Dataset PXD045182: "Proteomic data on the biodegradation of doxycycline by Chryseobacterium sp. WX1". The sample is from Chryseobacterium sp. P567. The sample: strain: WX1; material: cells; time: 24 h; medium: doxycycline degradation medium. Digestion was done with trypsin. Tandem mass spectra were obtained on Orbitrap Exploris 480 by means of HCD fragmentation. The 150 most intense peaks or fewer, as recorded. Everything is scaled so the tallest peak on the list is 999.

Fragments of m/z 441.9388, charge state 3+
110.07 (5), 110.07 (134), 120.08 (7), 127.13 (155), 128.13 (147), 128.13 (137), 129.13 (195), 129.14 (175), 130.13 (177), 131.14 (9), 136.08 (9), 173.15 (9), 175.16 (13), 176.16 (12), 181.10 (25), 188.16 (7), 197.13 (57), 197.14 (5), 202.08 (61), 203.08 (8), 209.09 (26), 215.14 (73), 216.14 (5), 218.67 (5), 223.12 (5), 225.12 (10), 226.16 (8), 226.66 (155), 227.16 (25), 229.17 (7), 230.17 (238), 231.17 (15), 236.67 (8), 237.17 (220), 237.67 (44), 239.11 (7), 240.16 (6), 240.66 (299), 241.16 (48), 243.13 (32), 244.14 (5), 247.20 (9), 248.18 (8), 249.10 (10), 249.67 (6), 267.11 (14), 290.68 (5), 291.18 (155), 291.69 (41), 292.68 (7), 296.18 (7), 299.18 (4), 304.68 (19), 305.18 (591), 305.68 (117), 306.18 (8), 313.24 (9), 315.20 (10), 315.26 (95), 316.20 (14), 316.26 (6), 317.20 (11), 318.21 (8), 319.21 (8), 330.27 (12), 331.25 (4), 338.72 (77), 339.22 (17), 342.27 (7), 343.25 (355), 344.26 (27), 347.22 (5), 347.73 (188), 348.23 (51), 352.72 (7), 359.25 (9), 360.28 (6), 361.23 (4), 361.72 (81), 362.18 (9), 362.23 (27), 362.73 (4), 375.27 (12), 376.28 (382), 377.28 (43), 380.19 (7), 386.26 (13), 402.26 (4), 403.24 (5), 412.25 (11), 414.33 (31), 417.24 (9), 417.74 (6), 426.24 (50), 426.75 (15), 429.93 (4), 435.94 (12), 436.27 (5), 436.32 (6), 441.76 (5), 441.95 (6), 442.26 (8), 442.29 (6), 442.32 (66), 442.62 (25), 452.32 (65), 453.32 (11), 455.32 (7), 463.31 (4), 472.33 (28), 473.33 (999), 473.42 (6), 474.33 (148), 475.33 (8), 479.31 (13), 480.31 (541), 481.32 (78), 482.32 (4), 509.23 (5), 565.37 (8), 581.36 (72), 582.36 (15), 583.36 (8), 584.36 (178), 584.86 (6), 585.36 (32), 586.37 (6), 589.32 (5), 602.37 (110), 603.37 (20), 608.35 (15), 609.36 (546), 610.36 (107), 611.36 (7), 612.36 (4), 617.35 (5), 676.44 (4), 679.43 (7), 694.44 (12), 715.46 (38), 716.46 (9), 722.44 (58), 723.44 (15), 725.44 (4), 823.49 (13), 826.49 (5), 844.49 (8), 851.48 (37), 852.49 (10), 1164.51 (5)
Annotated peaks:
376.28: y1+
473.33: y2+
237.17: y2++
602.37: y3+
715.46: y4+
844.49: y5+
343.25: b1+
480.31: b2+
240.66: b2++
609.36: b3+
305.18: b3++
722.44: b4+
361.72: b4++
851.48: b5+
426.24: b5++
359.25: y1-NH3+
455.32: y2-H2O+
584.36: y3-H2O+
292.68: y3-H2O++
826.49: y5-H2O+
296.18: b3-H2O++
352.72: b4-H2O++
417.24: b5-H2O++
315.26: a1+
452.32: a2+
581.36: a3+
694.44: a4+
823.49: a5+
435.94: precursor-H2O+++
215.14: int(EI-CO)
225.12: int(EI-H2O)
239.11: int(HE-CO)
243.13: int(EI)
249.10: int(HE-H2O)
267.11: int(HE)
362.18: int(HEI-H2O)
380.19: int(HEI)
509.23: int(HEIE)
110.07: imm. H
230.17: intact tag
127.13: reporter ion
128.13: reporter ion
128.13: reporter ion
129.13: reporter ion
129.14: reporter ion
130.13: reporter ion
131.14: reporter ion
216.14: int(EI-CO) isotope
231.17: intact tag isotope
237.67: y2++ isotope
241.16: b2++ isotope
244.14: int(EI) isotope
305.68: b3++ isotope
306.18: b3++ 2nd isotope
316.26: a1+ isotope
344.26: b1+ isotope
362.23: b4++ isotope
362.73: b4++ 2nd isotope
377.28: y1+ isotope
417.74: b5-H2O++ isotope
426.75: b5++ isotope
436.27: precursor-H2O+++ isotope
453.32: a2+ isotope
474.33: y2+ isotope
475.33: y2+ 2nd isotope
481.32: b2+ isotope
482.32: b2+ 2nd isotope
582.36: a3+ isotope
585.36: y3-H2O+ isotope
586.37: y3-H2O+ 2nd isotope
603.37: y3+ isotope
610.36: b3+ isotope
611.36: b3+ 2nd isotope
716.46: y4+ isotope
723.44: b4+ isotope
852.49: b5+ isotope
Best candidate: [TMT6plex]-IHEIEPK[TMT6plex]
Estimated confidence: 0.98
Modifications: a TMT 6/10/11-plex tag on the N-terminus and a TMT 6/10/11-plex tag on K7; Calculated mass: 1322.7964 Da; Matched intensity: 83%; Bonds covered: 6 of 6; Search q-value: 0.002; Order not shown by the fragments: none